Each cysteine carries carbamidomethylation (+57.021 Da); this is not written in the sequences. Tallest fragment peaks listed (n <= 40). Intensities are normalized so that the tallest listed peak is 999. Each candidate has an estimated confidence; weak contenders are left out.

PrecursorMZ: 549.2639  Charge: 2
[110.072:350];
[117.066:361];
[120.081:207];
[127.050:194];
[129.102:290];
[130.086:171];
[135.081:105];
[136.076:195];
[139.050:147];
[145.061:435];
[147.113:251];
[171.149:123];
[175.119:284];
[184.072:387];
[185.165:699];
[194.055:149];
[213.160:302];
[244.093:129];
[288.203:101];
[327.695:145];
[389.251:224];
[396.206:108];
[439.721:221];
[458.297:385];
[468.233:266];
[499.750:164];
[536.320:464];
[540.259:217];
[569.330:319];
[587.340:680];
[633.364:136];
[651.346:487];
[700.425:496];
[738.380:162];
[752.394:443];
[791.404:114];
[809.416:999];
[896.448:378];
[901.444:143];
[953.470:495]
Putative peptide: [+43.0058]-TGSASDFEIK, 90%
Modifications: carbamylation on the N-terminus; Chemical formula: C46H72N12O19; Share of listed intensity explained: 52%; Observed mass: 1096.513 Da
What each peak is: 809.416: y_7, 953.470: y_9, 651.346: y_5, 536.320: y_4, 145.061: b_1, 184.072: b_2-H2O, 896.448: y_8, 117.066: a_1, 129.102: y_1-H2O, 468.233: y_9-H2O^2, 147.113: y_1, 389.251: y_3, 439.721: y_8-H2O^2, 540.259: precursor-H2O^2, 120.081: F immonium, 130.086: y_1-NH3, 738.380: y_6, 791.404: y_7-H2O, 396.206: y_7-H2O^2

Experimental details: Sample: Homo sapiens. Conditions of this sample: material: blood plasma; clinical group: obesity; extract: undepleted plasma digest. Fragmented using HCD.